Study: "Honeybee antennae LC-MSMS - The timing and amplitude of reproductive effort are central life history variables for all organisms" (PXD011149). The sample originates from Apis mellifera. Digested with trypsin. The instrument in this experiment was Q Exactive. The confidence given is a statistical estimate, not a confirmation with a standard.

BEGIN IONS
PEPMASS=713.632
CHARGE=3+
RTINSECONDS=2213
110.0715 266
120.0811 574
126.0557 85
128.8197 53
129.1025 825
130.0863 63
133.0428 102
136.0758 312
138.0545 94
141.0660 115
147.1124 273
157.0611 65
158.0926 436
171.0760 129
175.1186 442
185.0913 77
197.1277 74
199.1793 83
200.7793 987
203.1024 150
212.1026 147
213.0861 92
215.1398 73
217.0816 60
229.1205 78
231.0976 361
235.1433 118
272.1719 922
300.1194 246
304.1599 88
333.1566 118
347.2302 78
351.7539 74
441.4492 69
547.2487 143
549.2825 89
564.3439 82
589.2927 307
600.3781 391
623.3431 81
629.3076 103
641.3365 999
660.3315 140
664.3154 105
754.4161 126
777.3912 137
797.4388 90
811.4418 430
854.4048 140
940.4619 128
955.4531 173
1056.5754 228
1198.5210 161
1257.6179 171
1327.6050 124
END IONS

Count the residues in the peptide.
The peptide is 18 residues long.

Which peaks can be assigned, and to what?
110.0715: imm. H | 120.0811: imm. F | 133.0428: imm. C(cam) | 158.0926: a2 | 175.1186: y1 | 304.1599: y2 | 333.1566: b3 | 547.2487: y4 | 660.3315: y5 | 854.4048: y7 | 955.4531: y8 | 1198.5210: y10 | 1327.6050: y11

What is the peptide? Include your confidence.
NAFGC[Carbamidomethyl]FDEENTGHINEER
P(correct): 0.99